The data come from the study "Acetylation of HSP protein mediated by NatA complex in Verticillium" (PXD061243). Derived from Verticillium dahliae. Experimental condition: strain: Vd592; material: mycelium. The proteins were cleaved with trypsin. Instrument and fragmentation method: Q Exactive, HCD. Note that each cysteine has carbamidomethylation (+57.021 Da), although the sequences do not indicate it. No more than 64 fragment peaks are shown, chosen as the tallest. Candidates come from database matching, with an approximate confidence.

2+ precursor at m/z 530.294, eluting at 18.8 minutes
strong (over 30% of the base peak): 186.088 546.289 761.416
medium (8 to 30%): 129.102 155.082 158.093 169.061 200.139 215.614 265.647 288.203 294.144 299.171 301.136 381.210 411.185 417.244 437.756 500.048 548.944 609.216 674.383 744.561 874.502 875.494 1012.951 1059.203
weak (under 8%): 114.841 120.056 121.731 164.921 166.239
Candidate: ANISKEELR (firm)
PTMs: none; Elemental formula: C44H78N14O16; Cleavages seen: 6 of 8; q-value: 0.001; From protein: 40S ribosomal protein S24 (BJF96_g5231, A0A2J8E0P6); Protein positions: 36-44; Organism: Verticillium dahliae; Precursor neutral mass: 1058.573 Da
Annotation:
mz,ion
288.203,y(2)
417.244,y(3)
546.289,y(4)
674.383,y(5)
761.416,y(6)
381.210,y(6)++
874.502,y(7)
437.756,y(7)++
186.088,b(2)
299.171,b(3)
169.061,b(2)-NH3
158.093,a(2)